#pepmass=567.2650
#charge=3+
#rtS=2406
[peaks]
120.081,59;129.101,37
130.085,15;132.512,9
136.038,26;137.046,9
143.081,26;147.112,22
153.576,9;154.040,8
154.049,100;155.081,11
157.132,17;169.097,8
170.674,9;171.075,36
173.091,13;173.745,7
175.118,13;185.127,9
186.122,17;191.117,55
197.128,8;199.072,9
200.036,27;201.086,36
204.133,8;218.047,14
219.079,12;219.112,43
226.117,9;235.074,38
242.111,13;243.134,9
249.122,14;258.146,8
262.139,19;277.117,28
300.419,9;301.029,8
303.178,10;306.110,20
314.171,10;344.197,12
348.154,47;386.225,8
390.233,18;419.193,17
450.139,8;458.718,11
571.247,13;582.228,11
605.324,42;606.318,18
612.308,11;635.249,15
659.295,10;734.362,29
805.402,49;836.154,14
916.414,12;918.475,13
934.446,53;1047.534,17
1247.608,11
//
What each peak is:
147.112 → y1
262.139 → y2
390.233 → y3
605.324 → y5
734.362 → y6
805.402 → y7
934.446 → y8
1047.534 → y9
1247.608 → y11
235.074 → b2
306.110 → b3
129.101 → y1-H2O
130.085 → y1-NH3
458.718 → y8-H2O²⁺
171.075 → b2-CH4SO
242.111 → b3-CH4SO
635.249 → b6-H2O
314.171 → internal EAI
348.154 → internal AFE
419.193 → internal AFEA
120.081 → imm F
Best match: SM[Oxidation]AFEAIEAESQKDK
P(correct): 99%
Modified residues: oxidation on M2
Error: -2.3 ppm
Explained intensity: 44%
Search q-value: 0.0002
Protein: Translation initiation factor IF-2 (infB, A0A0K2GJQ7)
Protein's organism: Nitrospira moscoviensis
Observed mass: 1698.773 Da

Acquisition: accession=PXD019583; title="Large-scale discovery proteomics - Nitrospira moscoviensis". The specimen is from Nitrospira moscoviensis. Sample conditions: run type: fraction series; strain: M-1; genome: NZ_CP011801.1; material: cells; medium: NOB mineral salts medium with nitrite; setting: membrane bioreactor, steady state; extract: soluble protein fraction, high pH reversed-phase fractionated; fraction: high pH fraction 2. Proteolysis was carried out with trypsin. Data acquired on Q Exactive.